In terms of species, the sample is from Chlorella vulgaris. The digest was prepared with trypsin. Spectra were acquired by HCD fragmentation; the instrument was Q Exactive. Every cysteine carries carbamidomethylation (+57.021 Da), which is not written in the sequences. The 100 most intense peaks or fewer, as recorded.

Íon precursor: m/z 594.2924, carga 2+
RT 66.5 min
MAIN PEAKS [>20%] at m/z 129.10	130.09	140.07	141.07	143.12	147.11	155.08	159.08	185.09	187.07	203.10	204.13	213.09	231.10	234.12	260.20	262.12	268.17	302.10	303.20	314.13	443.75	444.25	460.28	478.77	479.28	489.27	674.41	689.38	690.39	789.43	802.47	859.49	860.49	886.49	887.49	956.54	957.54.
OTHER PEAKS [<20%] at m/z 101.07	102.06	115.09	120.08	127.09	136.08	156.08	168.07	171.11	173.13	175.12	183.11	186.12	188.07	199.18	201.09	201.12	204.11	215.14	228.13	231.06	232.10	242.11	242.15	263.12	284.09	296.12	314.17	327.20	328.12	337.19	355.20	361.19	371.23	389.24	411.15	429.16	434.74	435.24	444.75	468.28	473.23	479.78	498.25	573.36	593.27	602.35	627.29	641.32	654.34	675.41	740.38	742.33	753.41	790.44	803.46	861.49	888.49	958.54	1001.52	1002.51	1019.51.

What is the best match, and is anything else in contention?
{"ADDPDTLAELK": "secure"}

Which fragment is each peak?
102.06 (immonium E) | 129.10 (y(1)-H2O) | 130.09 (y(1)-NH3) | 147.11 (y(1)) | 159.08 (a(2)) | 187.07 (b(2)) | 188.07 (b(2) isotope) | 260.20 (y(2)) | 284.09 (b(3)-H2O) | 296.12 (internal PDT-H2O) | 302.10 (b(3)) | 314.13 (internal PDT) | 314.17 (internal LAE) | 328.12 (internal DDP) | 371.23 (y(3)-H2O) | 389.24 (y(3)) | 429.16 (internal DPDT) | 434.74 (y(8)-H2O 2+) | 435.24 (y(8)-H2O 2+ isotope) | 443.75 (y(8) 2+) | 444.25 (y(8) 2+ isotope) | 444.75 (y(8) 2+ 2nd isotope) | 460.28 (y(4)) | 498.25 (internal PDTLA) | 573.36 (y(5)) | 627.29 (internal PDTLAE) | 674.41 (y(6)) | 675.41 (y(6) isotope) | 789.43 (y(7)) | 790.44 (y(7) isotope) | 886.49 (y(8)) | 887.49 (y(8) isotope) | 888.49 (y(8) 2nd isotope) | 1001.52 (y(9))

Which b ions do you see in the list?
b2 and b3.

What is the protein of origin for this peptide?
Chlorophyll a-b binding protein, chloroplastic (D9Q98_003898, A0A9D4YXW0), residues 194 to 204 (not unique: other genes encoding it, 1).